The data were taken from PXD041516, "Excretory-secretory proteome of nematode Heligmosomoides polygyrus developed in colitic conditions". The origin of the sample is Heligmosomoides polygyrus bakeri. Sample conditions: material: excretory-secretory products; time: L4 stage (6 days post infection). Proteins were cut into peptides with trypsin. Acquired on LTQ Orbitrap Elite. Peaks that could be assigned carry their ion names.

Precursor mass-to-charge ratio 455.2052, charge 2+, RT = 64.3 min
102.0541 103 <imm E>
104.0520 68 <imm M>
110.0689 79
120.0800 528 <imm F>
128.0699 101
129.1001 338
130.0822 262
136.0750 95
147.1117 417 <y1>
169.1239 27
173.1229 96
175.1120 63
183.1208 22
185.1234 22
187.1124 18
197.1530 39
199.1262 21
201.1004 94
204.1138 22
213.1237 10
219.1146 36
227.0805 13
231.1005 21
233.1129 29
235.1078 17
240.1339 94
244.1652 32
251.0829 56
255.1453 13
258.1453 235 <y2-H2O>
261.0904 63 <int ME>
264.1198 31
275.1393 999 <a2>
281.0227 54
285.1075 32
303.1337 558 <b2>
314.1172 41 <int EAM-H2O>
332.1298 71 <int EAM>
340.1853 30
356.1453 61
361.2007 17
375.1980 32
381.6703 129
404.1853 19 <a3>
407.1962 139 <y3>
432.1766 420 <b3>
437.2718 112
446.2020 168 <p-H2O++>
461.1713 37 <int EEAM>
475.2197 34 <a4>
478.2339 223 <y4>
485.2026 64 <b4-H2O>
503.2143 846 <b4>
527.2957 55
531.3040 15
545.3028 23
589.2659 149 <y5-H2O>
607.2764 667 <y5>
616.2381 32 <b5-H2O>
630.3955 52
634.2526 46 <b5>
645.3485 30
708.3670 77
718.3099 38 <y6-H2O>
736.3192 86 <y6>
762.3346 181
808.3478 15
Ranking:
1. (+26)-FEEAMEK [fairly confident]
PTMs: an acetaldehyde adduct on the N-terminus; Monoisotopic mass: 908.3950 Da; Error: +1.0 ppm; Explained intensity: 70%; Bond coverage: 6 of 6; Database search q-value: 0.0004; Protein match: F-BAR domain-containing protein (HPBE_LOCUS9834, A0A3P7ZEG5); Species: Heligmosomoides polygyrus; Order taken from the database: none